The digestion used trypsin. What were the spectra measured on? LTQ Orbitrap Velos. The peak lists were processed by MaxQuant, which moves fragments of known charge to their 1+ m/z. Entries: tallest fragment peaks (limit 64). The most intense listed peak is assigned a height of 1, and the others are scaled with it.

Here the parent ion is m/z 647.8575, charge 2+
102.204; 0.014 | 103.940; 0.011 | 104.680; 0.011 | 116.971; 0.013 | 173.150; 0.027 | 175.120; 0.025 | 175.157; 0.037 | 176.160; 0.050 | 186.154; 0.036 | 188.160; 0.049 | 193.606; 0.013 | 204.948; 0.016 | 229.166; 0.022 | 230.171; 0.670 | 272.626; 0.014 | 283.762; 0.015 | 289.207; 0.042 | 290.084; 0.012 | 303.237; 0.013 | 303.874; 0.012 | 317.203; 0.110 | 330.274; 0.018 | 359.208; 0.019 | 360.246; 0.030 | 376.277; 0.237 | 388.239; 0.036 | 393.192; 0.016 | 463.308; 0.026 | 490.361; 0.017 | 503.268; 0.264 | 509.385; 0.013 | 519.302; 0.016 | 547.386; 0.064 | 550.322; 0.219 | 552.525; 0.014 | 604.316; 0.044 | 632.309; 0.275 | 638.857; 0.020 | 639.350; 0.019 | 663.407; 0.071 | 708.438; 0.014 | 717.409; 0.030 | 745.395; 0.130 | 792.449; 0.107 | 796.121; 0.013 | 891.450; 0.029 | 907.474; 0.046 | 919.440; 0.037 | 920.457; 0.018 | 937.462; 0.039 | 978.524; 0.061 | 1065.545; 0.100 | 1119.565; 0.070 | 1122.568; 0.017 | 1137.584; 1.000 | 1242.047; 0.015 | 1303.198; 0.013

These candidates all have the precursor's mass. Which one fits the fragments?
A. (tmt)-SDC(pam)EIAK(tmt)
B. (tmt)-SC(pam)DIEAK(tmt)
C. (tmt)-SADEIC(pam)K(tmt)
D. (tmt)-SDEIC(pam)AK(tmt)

C
b and y ions matched in the spectrum: 4 for A, 4 for B, 12 for C and 4 for D.

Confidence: 0.99
Assignments:
  230.171 whole tag
  632.309 b(4)+
  503.268 b(3)+
  376.277 y(1)+
  550.322 y(2)+
  745.395 b(5)+
  317.203 b(1)+
  792.449 y(4)+
  663.407 y(3)+
  978.524 y(6)+
  907.474 y(5)+
  604.316 a(4)+
  289.207 a(1)+
  919.440 b(6)+
  388.239 b(2)+
  360.246 a(2)+
  891.450 a(6)+
  638.857 parent-H2O++
  639.350 parent-NH3++